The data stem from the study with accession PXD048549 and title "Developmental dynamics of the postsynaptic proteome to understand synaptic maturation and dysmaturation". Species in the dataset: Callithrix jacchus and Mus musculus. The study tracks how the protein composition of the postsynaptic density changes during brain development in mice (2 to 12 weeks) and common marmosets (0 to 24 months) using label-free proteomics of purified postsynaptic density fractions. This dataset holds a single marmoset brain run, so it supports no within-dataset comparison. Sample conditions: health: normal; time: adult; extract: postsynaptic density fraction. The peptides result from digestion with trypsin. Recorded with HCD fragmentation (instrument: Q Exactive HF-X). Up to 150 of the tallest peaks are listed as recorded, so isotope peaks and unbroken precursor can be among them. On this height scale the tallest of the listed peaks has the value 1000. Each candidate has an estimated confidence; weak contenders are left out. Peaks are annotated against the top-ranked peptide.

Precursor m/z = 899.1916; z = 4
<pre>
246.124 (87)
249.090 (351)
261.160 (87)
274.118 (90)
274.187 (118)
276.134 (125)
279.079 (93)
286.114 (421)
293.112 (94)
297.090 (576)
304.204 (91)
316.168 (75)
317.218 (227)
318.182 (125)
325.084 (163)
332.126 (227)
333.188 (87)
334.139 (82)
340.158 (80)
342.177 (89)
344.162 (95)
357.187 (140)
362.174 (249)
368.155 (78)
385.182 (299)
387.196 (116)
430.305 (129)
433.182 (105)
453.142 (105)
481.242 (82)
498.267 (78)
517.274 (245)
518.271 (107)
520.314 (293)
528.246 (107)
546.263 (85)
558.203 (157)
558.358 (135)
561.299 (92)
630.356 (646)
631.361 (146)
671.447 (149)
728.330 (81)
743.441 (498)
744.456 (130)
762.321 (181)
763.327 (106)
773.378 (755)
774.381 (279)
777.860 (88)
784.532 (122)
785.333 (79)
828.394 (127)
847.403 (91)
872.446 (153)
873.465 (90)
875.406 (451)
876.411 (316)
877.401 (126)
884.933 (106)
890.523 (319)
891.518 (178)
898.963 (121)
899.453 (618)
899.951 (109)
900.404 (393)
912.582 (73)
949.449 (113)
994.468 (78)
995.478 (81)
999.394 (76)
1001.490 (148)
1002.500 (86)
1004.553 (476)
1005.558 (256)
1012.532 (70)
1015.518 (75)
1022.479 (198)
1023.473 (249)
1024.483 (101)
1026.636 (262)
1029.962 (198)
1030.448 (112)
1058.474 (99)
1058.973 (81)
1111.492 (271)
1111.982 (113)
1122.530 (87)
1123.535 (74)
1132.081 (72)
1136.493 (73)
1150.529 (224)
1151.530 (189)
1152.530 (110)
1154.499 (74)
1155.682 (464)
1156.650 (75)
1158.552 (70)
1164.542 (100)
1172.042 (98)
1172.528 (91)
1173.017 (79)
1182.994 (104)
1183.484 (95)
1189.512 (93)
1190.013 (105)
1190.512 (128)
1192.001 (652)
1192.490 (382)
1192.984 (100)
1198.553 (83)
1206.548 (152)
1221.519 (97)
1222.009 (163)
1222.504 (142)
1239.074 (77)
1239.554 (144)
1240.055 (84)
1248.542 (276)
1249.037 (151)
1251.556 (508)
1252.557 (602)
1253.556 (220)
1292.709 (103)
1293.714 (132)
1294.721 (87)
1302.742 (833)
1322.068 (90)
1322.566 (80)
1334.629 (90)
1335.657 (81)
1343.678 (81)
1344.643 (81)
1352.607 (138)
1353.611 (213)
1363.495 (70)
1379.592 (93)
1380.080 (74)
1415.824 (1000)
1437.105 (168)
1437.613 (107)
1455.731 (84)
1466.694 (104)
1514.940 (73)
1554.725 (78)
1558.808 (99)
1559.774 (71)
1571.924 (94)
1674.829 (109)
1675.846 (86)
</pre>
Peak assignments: [(274.187, "y2"), (517.274, "y4"), (630.356, "y5"), (743.441, "y6"), (1004.553, "y8"), (1674.829, "y14"), (1343.678, "y23 2+"), (249.090, "b2"), (362.174, "b3"), (1221.519, "b12"), (1559.774, "y13-H2O"), (344.162, "b3-H2O"), (777.860, "b15-H2O 2+"), (631.361, "y5 isotope"), (1005.558, "y8 isotope"), (1675.846, "y14 isotope")]
Peptide call: M[+15.9949]TIAGTTDTPTDITHHPIPSEEDINFILNEVR [90%]
Elemental formula: C155H245N41O55S | Calculated monoisotopic mass: 3592.7355 Da | Error: +0.5 ppm | Matched intensity: 14% | Bond coverage: 10 of 31 | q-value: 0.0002 | Protein match: Glycerol-3-phosphate dehydrogenase (GPD2, U3DE23) | Protein positions: 349-380 | Organism: Callithrix jacchus | Observed mass: 3592.737 Da